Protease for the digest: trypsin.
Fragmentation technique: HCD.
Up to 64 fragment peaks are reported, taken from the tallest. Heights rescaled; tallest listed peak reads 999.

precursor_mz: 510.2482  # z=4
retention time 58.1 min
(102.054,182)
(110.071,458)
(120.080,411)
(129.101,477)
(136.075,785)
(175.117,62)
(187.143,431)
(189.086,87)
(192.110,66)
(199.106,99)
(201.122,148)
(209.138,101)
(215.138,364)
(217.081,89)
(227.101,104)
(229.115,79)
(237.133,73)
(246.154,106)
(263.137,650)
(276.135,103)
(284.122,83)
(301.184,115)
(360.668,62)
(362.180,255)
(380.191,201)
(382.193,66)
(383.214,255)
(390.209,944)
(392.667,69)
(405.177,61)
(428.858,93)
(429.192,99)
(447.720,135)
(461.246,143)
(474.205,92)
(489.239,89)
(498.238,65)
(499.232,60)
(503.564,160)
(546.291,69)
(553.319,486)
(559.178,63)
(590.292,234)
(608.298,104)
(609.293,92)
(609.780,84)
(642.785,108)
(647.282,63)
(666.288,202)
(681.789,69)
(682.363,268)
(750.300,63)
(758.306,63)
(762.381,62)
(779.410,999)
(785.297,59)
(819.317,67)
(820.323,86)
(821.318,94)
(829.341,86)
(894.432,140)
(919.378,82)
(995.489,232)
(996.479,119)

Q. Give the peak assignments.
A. y1+ (175.117); y2+ (246.154); y3+ (383.214); y3++ (192.110); y5+ (553.319); y6+ (682.363); y7+ (779.410); y7++ (390.209); y8+ (894.432); y8++ (447.720); y9+ (995.489); y9++ (498.238); b2+ (276.135); b3+ (405.177); b5+ (666.288); b6+ (829.341); y7-NH3+ (762.381); y9-H2O++ (489.239); internal TI-CO (187.143); internal TD-CO (189.086); internal PE-CO (199.106); internal TI (215.138); internal TD (217.081); internal PE (227.101); internal PEG (284.122); immonium E (102.054); immonium H (110.071); immonium F (120.080); immonium Y (136.075)

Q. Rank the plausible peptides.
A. M[+15.9949]KEFNYTITDPEGIHAR
Certainty: 99%

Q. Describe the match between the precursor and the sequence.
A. That is an error of +0.5 ppm, since the calculated m/z is 510.2479.

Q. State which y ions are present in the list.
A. y1, y2, y3, y5, y6, y7, y8 and y9.

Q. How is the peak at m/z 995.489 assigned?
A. The m/z 995.489 peak is y9+, meaning the last 9 residues (TDPEGIHAR), charge 1+.